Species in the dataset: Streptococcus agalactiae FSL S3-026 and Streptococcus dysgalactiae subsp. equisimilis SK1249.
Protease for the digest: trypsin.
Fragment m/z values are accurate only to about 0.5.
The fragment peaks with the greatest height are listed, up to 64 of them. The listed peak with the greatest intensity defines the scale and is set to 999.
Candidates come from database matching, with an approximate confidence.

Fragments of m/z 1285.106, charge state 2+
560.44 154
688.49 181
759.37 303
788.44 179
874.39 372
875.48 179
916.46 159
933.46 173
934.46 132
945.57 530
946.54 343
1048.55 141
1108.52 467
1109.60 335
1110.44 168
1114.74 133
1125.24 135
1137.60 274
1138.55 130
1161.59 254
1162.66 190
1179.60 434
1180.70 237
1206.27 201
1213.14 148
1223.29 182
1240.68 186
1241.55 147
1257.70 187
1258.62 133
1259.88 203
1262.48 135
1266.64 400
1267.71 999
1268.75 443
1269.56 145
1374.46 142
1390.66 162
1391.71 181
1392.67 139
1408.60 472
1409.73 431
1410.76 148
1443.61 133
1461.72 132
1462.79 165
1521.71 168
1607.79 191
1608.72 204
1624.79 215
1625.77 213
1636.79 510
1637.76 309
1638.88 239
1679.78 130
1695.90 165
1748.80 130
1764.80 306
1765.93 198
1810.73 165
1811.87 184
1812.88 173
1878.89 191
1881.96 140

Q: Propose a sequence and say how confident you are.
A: ASYNQQLQDLNDAYADAQAEVNK, 90%

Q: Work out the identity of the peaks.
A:
560.44 → y(5)
688.49 → y(6)
759.37 → y(7)
874.39 → y(8)
945.57 → y(9)
1108.52 → y(10)
1179.60 → y(11)
1408.60 → y(13)
1521.71 → y(14)
1636.79 → y(15)
1764.80 → y(16)
1206.27 → y(21)(2+)
933.46 → b(8)
1048.55 → b(9)
1161.59 → b(10)
1390.66 → b(12)
1461.72 → b(13)
1624.79 → b(14)
1695.90 → b(15)
1810.73 → b(16)
1881.96 → b(17)
788.44 → b(7)-17
916.46 → b(8)-17
1257.70 → b(11)-18
1443.61 → b(13)-18
1607.79 → b(14)-17
875.48 → y(8) 13C
934.46 → b(8) 13C
946.54 → y(9) 13C
1109.60 → y(10) 13C
1162.66 → b(10) 13C
1180.70 → y(11) 13C
1409.73 → y(13) 13C
1608.72 → b(14)-17 13C
1625.77 → b(14) 13C
1637.76 → y(15) 13C
1765.93 → y(16) 13C
1811.87 → b(16) 13C